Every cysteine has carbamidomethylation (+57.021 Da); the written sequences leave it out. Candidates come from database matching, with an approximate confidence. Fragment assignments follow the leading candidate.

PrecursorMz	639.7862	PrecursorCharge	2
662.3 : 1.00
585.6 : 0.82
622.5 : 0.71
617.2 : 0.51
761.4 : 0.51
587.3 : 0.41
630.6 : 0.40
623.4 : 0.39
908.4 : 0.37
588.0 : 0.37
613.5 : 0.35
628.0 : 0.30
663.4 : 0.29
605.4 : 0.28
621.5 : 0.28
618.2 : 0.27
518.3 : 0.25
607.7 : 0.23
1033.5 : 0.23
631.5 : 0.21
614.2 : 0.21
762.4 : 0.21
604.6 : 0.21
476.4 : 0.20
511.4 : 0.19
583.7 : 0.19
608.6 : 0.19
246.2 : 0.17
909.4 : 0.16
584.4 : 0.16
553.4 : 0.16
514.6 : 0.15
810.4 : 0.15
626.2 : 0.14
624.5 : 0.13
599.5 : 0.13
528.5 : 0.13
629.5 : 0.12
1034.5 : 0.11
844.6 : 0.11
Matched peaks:
  246.2 y2+ +AR
  605.4 y5+ +EDD
  662.3 y6+ +G
  761.4 y7+ +V
  908.4 y8+ +M(+15.99)
  511.4 y9++ +L
  604.6 y11++ +GE
  518.3 b5+
  617.2 b6+ +V
  1033.5 b10+
  587.3 y5-H2O+
  630.6 precursor-H2O++
  618.2 b6+ isotope
  663.4 y6+ isotope
  762.4 y7+ isotope
  909.4 y8+ isotope
  1034.5 b10+ isotope
ID: AGELM(+15.99)VGEDDAR (0.99)
PTMs: oxidation on M5 | Chemical formula: C50H83N15O22S | Monoisotopic mass: 1277.5558 Da | Precursor mass error: +1.6 ppm | Intensity explained: 49% | Cleavages seen: 7 of 11 | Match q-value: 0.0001 | Order not shown by the fragments: G2-E3, E8-D10, A11-R12

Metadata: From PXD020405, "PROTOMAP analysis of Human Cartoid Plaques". Biological source: Homo sapiens. Sample conditions: material: carotid atherosclerotic plaque tissue; clinical group: carotid atherosclerosis; method: SDS-PAGE in-gel tryptic digest, label-free LC-MS/MS; fraction: gel band 1. Digestion protease: trypsin. Fragmentation technique: CID. Expect fragment mass errors of up to 0.5 m/z.